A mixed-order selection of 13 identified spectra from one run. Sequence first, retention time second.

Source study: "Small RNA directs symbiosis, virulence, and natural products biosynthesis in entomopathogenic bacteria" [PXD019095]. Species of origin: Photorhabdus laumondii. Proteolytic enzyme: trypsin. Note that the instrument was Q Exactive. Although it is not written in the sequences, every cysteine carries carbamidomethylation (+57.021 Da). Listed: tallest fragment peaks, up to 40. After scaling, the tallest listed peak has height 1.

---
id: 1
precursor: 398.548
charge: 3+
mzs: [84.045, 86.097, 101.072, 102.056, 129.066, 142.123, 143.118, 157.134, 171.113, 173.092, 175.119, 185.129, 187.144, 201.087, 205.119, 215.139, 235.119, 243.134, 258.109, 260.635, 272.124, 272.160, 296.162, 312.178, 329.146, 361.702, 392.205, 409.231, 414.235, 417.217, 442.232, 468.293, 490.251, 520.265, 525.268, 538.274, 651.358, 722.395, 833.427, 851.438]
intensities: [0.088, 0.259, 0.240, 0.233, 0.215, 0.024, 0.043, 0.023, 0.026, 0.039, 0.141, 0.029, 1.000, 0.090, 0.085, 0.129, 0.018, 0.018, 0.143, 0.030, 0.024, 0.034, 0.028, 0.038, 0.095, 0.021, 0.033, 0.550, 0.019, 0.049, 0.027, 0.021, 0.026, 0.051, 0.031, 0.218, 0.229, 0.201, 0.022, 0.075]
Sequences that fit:
#1 TLGAEALEPHR - 99%
Fragment ions: 84.045 is E-H2O immonium, 86.097 is L/I immonium, 101.072 is internal GA-CO, 102.056 is E immonium, 129.066 is internal GA, 143.118 is internal LG-CO, 157.134 is internal AL-CO, 171.113 is internal LG, 173.092 is internal AE-CO, 175.119 is y1, 185.129 is internal AL, 187.144 is a2, 201.087 is internal AE, 205.119 is y3²⁺, 215.139 is b2, 235.119 is internal PH, 243.134 is internal LE, 258.109 is internal GAE, 260.635 is y4-H2O²⁺, 272.124 is internal AEA, 272.160 is b3, 312.178 is y2, 329.146 is internal GAEA, 361.702 is y6²⁺, 392.205 is y3-NH3, 409.231 is y3, 417.217 is y7-H2O²⁺, 490.251 is y9²⁺, 520.265 is y4-H2O, 525.268 is b6-H2O, 538.274 is y4, 651.358 is y5, 722.395 is y6, 833.427 is y7-H2O, 851.438 is y7
Recorded at 23.0 min

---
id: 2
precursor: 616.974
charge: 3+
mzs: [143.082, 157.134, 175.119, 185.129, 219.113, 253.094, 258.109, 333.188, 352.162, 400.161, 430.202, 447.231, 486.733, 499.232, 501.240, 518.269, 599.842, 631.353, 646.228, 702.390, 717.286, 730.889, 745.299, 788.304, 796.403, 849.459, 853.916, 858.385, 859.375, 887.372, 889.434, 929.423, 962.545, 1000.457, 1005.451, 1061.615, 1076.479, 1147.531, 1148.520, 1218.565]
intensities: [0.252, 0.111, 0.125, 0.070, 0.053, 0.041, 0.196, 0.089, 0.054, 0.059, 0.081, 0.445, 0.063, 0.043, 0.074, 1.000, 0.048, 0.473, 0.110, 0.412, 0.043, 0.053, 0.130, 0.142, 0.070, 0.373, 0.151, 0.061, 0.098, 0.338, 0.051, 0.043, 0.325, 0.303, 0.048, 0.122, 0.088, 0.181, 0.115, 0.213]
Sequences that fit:
#1 AADMFDHVLFAIANSAR - 99%
Fragment ions: 143.082 is b2, 157.134 is internal AI-CO, 175.119 is y1, 185.129 is internal AI, 219.113 is internal FA, 253.094 is internal DH, 258.109 is b3, 333.188 is y3, 352.162 is internal DHV, 400.161 is internal FDH, 430.202 is y4-NH3, 447.231 is y4, 499.232 is internal FDHV, 501.240 is y5-NH3, 518.269 is y5, 599.842 is y11²⁺, 631.353 is y6, 702.390 is y7, 730.889 is y13²⁺, 788.304 is b7, 796.403 is y14²⁺, 849.459 is y8, 853.916 is y15²⁺, 859.375 is a8, 887.372 is b8, 889.434 is y16²⁺, 962.545 is y9, 1000.457 is b9, 1061.615 is y10, 1147.531 is b10, 1148.520 is b10 13C, 1218.565 is b11
Recorded at 72.4 min

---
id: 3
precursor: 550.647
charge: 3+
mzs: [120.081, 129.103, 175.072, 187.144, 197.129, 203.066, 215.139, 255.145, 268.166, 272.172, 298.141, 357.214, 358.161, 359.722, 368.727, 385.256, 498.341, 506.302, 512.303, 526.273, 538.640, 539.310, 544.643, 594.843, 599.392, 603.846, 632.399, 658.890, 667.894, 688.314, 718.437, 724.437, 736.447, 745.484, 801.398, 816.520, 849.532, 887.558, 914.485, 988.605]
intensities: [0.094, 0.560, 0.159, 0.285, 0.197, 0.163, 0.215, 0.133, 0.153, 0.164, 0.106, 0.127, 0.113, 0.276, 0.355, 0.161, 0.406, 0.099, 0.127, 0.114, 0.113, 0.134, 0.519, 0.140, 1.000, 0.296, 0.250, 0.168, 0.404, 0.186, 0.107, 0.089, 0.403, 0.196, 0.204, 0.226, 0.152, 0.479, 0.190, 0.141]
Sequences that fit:
#1 DSLKDEILHTLLPR - 99%
Fragment ions: 175.072 is a2, 187.144 is internal TL-CO, 197.129 is internal TL-H2O, 203.066 is b2, 215.139 is internal TL, 255.145 is y2-NH3, 272.172 is y2, 298.141 is b3-H2O, 357.214 is internal LKD, 358.161 is internal DEI, 359.722 is y6-H2O²⁺, 368.727 is y6²⁺, 385.256 is y3, 498.341 is y4, 512.303 is y13³⁺, 526.273 is b9²⁺, 544.643 is precursor-H2O³⁺, 594.843 is y10-H2O²⁺, 599.392 is y5, 603.846 is y10²⁺, 658.890 is y11-H2O²⁺, 667.894 is y11²⁺, 688.314 is b6, 718.437 is y6-H2O, 724.437 is y12²⁺, 736.447 is y6, 801.398 is b7, 849.532 is y7, 914.485 is b8
Recorded at 63.1 min

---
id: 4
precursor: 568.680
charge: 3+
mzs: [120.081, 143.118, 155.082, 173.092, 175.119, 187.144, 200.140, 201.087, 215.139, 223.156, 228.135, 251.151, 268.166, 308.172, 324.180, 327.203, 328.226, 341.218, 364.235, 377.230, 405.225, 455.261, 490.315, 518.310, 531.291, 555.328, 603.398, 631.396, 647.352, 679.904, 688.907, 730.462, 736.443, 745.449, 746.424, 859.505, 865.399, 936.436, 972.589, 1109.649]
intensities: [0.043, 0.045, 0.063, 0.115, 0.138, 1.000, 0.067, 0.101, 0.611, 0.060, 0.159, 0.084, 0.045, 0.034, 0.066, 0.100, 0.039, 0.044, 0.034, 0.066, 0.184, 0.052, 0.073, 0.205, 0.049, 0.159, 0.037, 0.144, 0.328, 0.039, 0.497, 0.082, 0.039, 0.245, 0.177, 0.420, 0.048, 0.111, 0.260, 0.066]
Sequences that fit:
#1 TLLPGLHIIVPFIDR - 99%
Fragment ions: 120.081 is F immonium, 155.082 is internal PG, 175.119 is y1, 187.144 is a2, 215.139 is b2, 223.156 is internal LH-CO, 251.151 is internal LH, 268.166 is internal LPG, 308.172 is internal GLH, 324.180 is y5²⁺, 328.226 is b3, 364.235 is internal LHI, 405.225 is internal PGLH, 518.310 is internal PGLHI, 555.328 is y9²⁺, 631.396 is internal PGLHII, 647.352 is y5, 679.904 is y12-H2O²⁺, 688.907 is y12²⁺, 736.443 is y13-H2O²⁺, 745.449 is y13²⁺, 746.424 is y6, 859.505 is y7, 972.589 is y8, 1109.649 is y9
Recorded at 74.9 min

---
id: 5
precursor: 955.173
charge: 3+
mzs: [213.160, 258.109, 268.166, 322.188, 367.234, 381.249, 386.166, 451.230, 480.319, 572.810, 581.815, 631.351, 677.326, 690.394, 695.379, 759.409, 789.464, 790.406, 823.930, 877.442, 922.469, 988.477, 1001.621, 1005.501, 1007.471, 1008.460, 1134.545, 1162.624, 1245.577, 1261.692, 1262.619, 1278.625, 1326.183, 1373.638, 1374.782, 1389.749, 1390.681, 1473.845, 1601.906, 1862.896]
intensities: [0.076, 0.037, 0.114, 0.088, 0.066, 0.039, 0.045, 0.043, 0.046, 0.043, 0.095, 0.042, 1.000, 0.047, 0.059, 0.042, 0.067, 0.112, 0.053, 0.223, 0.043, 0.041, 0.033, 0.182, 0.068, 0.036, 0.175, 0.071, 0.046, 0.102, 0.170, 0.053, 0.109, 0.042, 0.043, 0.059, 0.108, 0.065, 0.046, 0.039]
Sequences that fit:
#1 VLPAVVSVHVSGTQVQQEQSIPEEFR - 99%
Fragment ions: 213.160 is b2, 258.109 is internal QE, 268.166 is internal PAV, 322.188 is y2, 367.234 is internal PAVV, 381.249 is b4, 386.166 is internal QQE, 451.230 is y3, 480.319 is b5, 677.326 is y5, 790.406 is y6, 877.442 is y7, 988.477 is y8-NH3, 1001.621 is b10, 1005.501 is y8, 1134.545 is y9, 1245.577 is y10-NH3, 1326.183 is y24²⁺, 1373.638 is y11-NH3, 1374.782 is b14, 1473.845 is b15, 1601.906 is b16, 1862.896 is y16
Recorded at 51.0 min

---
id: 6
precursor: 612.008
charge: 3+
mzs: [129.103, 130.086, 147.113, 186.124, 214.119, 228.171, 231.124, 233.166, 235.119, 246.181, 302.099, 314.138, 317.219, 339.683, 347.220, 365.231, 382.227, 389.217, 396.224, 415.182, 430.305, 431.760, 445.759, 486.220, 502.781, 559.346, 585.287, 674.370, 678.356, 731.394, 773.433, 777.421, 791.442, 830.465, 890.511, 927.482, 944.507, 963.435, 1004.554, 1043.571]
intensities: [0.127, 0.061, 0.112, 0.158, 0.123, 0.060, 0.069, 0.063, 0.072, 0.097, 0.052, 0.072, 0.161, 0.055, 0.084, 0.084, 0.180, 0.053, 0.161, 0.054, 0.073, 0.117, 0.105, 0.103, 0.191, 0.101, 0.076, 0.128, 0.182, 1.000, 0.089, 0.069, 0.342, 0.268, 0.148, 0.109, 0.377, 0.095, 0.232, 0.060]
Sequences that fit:
#1 VKHPSEIVNVGDEIAVK - 99%
Fragment ions: 129.103 is y1-H2O, 130.086 is y1-NH3, 147.113 is y1, 186.124 is internal VN-CO, 214.119 is internal VN, 228.171 is b2, 235.119 is internal HP, 246.181 is y2, 302.099 is internal GDE, 314.138 is internal PSE, 317.219 is y3, 339.683 is b6²⁺, 347.220 is b3-H2O, 365.231 is b3, 396.224 is b7²⁺, 415.182 is internal GDEI, 430.305 is y4, 445.759 is b8²⁺, 502.781 is b9²⁺, 559.346 is y5, 674.370 is y6, 678.356 is b6, 731.394 is y7, 773.433 is b7-H2O, 791.442 is b7, 830.465 is y8, 890.511 is b8, 927.482 is y9-NH3, 944.507 is y9, 1004.554 is b9, 1043.571 is y10
Recorded at 31.4 min

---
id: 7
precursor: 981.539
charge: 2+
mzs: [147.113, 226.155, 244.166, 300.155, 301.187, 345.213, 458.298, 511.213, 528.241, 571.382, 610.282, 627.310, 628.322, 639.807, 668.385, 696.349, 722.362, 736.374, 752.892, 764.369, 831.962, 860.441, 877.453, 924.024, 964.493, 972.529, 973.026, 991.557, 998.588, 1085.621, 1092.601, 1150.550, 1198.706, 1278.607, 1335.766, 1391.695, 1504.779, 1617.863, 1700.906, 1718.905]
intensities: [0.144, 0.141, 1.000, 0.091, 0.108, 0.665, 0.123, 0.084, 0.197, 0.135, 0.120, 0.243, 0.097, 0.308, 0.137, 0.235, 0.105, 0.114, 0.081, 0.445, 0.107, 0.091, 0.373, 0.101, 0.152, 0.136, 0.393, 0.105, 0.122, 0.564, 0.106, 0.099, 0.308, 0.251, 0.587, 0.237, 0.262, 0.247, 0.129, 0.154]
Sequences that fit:
#1 DALNNVHISGEQILITPK - 99%
Fragment ions: 147.113 is y1, 226.155 is y2-H2O, 244.166 is y2, 300.155 is b3, 345.213 is y3, 458.298 is y4, 511.213 is b5-NH3, 528.241 is b5, 571.382 is y5, 610.282 is b6-NH3, 627.310 is b6, 628.322 is b6 13C, 639.807 is b12²⁺, 668.385 is y12²⁺, 696.349 is b13²⁺, 736.374 is a7, 752.892 is b14²⁺, 764.369 is b7, 831.962 is y15²⁺, 877.453 is b8, 924.024 is y17²⁺, 964.493 is b9, 972.529 is precursor-H2O²⁺, 973.026 is precursor-NH3²⁺, 998.588 is y9, 1085.621 is y10, 1150.550 is b11, 1198.706 is y11, 1278.607 is b12, 1335.766 is y12, 1391.695 is b13, 1504.779 is b14, 1617.863 is b15, 1700.906 is b16-H2O, 1718.905 is b16
Recorded at 47.9 min

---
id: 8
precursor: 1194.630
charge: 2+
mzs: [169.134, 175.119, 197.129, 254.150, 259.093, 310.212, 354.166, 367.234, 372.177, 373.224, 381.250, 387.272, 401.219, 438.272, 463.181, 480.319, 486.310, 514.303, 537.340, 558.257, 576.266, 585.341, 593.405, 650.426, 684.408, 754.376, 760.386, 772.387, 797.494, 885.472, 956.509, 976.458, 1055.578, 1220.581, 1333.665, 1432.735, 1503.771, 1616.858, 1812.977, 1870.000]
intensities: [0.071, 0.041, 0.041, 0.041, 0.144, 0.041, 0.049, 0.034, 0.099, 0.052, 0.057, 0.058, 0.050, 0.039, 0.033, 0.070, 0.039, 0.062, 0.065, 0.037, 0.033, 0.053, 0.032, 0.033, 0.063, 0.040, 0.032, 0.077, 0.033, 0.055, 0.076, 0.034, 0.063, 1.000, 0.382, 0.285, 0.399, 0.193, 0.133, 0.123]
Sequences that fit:
#1 EEIFGPVLAVIPFSEEEDVIR - 90%
Fragment ions: 169.134 is internal PV-CO, 175.119 is y1, 197.129 is internal PV, 254.150 is internal GPV, 259.093 is b2, 310.212 is internal PVL, 354.166 is b3-H2O, 367.234 is internal GPVL, 372.177 is b3, 381.250 is internal PVLA, 387.272 is y3, 401.219 is internal FGPV, 480.319 is internal PVLAV, 558.257 is b5-H2O, 576.266 is b5, 593.405 is internal PVLAVI, 754.376 is b7-H2O, 760.386 is y6, 772.387 is b7, 885.472 is b8, 956.509 is b9, 976.458 is y8, 1055.578 is b10, 1220.581 is y10, 1333.665 is y11, 1432.735 is y12, 1503.771 is y13, 1616.858 is y14, 1812.977 is y16, 1870.000 is y17
Recorded at 79.5 min

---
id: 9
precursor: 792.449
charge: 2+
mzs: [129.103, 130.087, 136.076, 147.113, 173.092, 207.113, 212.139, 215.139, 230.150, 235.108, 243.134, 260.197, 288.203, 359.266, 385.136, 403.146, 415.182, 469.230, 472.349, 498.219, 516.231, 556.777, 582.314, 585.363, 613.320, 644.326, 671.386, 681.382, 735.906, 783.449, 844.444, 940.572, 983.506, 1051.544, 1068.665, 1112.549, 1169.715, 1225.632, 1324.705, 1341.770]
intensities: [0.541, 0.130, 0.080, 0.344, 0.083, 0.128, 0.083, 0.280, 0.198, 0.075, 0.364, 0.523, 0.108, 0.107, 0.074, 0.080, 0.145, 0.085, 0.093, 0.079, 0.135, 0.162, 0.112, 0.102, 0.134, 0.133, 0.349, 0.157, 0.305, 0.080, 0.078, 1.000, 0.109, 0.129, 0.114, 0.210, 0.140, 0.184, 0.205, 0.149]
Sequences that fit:
#1 IEGDTKPELELVLK - 99%
Fragment ions: 129.103 is y1-H2O, 130.087 is y1-NH3, 147.113 is y1, 212.139 is internal TK-H2O, 215.139 is a2, 230.150 is internal TK, 243.134 is b2, 260.197 is y2, 359.266 is y3, 403.146 is internal EGDT, 415.182 is b4, 469.230 is internal PELE, 472.349 is y4, 498.219 is b5-H2O, 516.231 is b5, 556.777 is b10²⁺, 582.314 is internal PELEL, 585.363 is y10²⁺, 613.320 is b11²⁺, 644.326 is b6, 671.386 is y12²⁺, 681.382 is internal PELELV, 735.906 is y13²⁺, 783.449 is precursor-H2O²⁺, 940.572 is y8, 983.506 is b9, 1068.665 is y9, 1112.549 is b10, 1169.715 is y10, 1225.632 is b11, 1324.705 is b12, 1341.770 is y12
Recorded at 43.6 min

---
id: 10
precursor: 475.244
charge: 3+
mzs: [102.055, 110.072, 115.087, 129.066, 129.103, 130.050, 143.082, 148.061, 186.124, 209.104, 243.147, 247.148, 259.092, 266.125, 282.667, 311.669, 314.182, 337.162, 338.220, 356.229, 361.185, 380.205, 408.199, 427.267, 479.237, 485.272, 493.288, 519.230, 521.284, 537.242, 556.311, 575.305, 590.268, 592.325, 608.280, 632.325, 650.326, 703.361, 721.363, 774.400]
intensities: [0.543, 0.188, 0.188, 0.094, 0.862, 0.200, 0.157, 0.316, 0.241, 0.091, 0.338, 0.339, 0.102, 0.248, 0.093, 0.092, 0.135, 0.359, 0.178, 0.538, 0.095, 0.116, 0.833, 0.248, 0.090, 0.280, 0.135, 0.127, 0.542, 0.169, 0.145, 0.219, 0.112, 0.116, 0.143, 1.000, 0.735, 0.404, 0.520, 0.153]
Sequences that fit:
#1 GAHAAIEAAGGKIEE - 99%
Fragment ions: 102.055 is E immonium, 110.072 is H immonium, 115.087 is internal AA-CO, 129.066 is b2, 130.050 is y1-H2O, 143.082 is internal AA, 148.061 is y1, 186.124 is internal GK, 209.104 is internal AH, 243.147 is internal GGK, 259.092 is y2-H2O, 266.125 is b3, 314.182 is internal AGGK, 337.162 is b4, 356.229 is internal GGKI, 361.185 is b8²⁺, 380.205 is a5, 408.199 is b5, 493.288 is a6, 521.284 is b6, 575.305 is y5, 632.325 is y6, 650.326 is b7, 703.361 is y7, 721.363 is b8, 774.400 is y8
Recorded at 20.1 min

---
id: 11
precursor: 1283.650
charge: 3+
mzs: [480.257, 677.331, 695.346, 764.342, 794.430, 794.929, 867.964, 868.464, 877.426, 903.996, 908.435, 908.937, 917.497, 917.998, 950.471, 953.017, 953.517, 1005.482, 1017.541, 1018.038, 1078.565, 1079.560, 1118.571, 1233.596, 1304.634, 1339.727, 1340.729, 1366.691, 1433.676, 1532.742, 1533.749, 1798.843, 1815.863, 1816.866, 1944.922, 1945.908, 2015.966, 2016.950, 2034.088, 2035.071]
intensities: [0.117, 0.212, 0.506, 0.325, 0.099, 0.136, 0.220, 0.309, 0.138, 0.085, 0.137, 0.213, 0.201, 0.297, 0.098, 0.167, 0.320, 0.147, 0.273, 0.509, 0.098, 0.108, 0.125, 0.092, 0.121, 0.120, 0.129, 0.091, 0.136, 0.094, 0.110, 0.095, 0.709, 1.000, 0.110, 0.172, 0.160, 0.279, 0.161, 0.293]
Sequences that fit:
#1 LTHQSQPGTKPIVAEFVAEPADVEADIQISTNKEDA - 99%
Fragment ions: 480.257 is b4, 695.346 is b6, 764.342 is y7, 794.430 is b15²⁺, 794.929 is b15²⁺ 13C, 867.964 is b16²⁺, 868.464 is b16²⁺ 13C, 877.426 is y8, 908.435 is y17²⁺, 908.937 is y17²⁺ 13C, 917.497 is b17²⁺, 917.998 is b17²⁺ 13C, 950.471 is b9, 953.017 is b18²⁺, 953.517 is b18²⁺ 13C, 1005.482 is y9, 1017.541 is b19²⁺, 1018.038 is b19²⁺ 13C, 1078.565 is b10, 1079.560 is b10 13C, 1118.571 is y10, 1233.596 is y11, 1304.634 is y12, 1433.676 is y13, 1532.742 is y14, 1533.749 is y14 13C, 1798.843 is y17-NH3, 1815.863 is y17, 1816.866 is y17 13C, 1944.922 is y18, 1945.908 is y18 13C
Recorded at 56.5 min

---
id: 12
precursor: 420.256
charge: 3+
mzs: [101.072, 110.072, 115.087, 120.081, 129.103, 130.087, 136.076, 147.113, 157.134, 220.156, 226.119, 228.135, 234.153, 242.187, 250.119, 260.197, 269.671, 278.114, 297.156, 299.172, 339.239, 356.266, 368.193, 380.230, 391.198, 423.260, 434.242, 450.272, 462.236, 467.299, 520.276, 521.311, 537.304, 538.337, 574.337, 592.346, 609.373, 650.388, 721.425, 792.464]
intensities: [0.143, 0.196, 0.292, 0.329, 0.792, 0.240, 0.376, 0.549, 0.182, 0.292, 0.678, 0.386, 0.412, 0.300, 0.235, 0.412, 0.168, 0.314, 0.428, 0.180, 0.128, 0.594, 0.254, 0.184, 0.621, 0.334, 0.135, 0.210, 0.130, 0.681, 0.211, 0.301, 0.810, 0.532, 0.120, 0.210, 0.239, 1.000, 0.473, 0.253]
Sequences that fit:
#1 KLPQAALNYIK - 99%
Fragment ions: 101.072 is Q immonium, 129.103 is y1-H2O, 130.087 is y1-NH3, 136.076 is Y immonium, 147.113 is y1, 226.119 is internal PQ, 228.135 is internal LN, 234.153 is b4²⁺, 242.187 is b2, 250.119 is internal NY-CO, 260.197 is y2, 269.671 is b5²⁺, 278.114 is internal NY, 297.156 is internal PQA, 299.172 is internal ALN, 339.239 is b3, 368.193 is internal PQAA, 391.198 is internal LNY, 423.260 is y3, 450.272 is b4-NH3, 462.236 is internal ALNY, 467.299 is b4, 520.276 is y4-NH3, 521.311 is b5-NH3, 537.304 is y4, 538.337 is b5, 592.346 is b6-NH3, 609.373 is b6, 650.388 is y5, 721.425 is y6, 792.464 is y7
Recorded at 34.9 min

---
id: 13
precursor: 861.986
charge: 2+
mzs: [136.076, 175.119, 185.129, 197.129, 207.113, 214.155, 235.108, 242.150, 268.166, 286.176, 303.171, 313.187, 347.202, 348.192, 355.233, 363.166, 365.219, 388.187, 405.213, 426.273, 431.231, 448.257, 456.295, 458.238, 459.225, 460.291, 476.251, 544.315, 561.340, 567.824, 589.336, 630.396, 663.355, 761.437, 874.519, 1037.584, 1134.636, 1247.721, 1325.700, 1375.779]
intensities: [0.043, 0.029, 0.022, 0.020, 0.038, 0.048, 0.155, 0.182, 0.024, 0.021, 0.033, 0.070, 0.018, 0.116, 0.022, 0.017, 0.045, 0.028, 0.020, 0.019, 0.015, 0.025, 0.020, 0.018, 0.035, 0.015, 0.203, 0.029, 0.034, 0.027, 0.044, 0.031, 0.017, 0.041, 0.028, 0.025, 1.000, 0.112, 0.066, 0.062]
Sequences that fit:
#1 YAIQIPYLMGLIATR - 99%
Fragment ions: 136.076 is Y immonium, 175.119 is y1, 185.129 is internal AI, 207.113 is a2, 214.155 is internal IQ-CO, 235.108 is b2, 242.150 is internal IQ, 268.166 is internal IAT-H2O, 286.176 is internal IAT, 313.187 is internal AIQ, 347.202 is y3, 348.192 is b3, 355.233 is internal IQI, 426.273 is internal AIQI, 448.257 is a4, 458.238 is b4-H2O, 459.225 is b4-NH3, 460.291 is y4, 476.251 is b4, 561.340 is a5, 567.824 is y10²⁺, 589.336 is b5, 630.396 is y6, 761.437 is y7, 874.519 is y8, 1037.584 is y9, 1134.636 is y10, 1247.721 is y11, 1375.779 is y12
Recorded at 79.6 min